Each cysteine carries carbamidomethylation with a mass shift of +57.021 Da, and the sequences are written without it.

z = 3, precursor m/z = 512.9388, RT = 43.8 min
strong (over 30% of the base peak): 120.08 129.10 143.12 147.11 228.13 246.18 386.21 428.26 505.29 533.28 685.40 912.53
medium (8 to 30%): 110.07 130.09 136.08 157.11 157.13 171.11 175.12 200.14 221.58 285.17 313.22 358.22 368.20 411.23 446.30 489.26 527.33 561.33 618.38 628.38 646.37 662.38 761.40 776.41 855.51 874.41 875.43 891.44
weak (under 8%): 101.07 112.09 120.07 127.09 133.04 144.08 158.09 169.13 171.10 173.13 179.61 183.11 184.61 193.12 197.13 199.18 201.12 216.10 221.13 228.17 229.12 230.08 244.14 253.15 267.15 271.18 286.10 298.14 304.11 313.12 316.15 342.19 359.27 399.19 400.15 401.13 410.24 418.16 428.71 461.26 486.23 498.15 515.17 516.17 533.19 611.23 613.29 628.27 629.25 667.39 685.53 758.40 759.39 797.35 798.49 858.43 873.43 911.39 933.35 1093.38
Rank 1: RQTFIDNTDSIVK (99%)
Monoisotopic mass: 1535.7944 Da
Share of listed intensity explained: 49%
Backbone bonds with an ion: 11 of 12
Species: Homo sapiens
Precursor neutral mass: 1535.795 Da
Residues whose order the peaks leave open: R1-Q2
Peaks accounted for: {"Q immonium": 101.07, "R-NH3 immonium": 112.09, "F immonium": 120.08, "y1-H2O": 129.10, "y1-NH3": 130.09, "y1": 147.11, "b3-H2O++": 184.61, "y2-H2O": 228.17, "y2": 246.18, "b4++": 267.15, "b2": 285.17, "int(TDS-H2O)": 286.10, "int(DSI-H2O)": 298.14, "int(TDS)": 304.11, "int(DSI)": 316.15, "a3": 358.22, "y3": 359.27, "b3-H2O": 368.20, "b3": 386.21, "int(NTDS)": 418.16, "y4": 446.30, "a4": 505.29, "b4": 533.28, "y5": 561.33, "a5": 618.38, "b5": 646.37, "y6": 662.38, "y7-H2O": 758.40, "y7-NH3": 759.39, "b6": 761.40, "y7": 776.41, "y8-H2O": 873.43, "y8-NH3": 874.41, "b7": 875.43, "y8": 891.44}

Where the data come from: The origin of the sample is Homo sapiens. Sample details: material: liver tissue; method: LC-MS/MS, Q Exactive HF. Enzyme used for proteolysis: trypsin. Peptide fragmentation: HCD.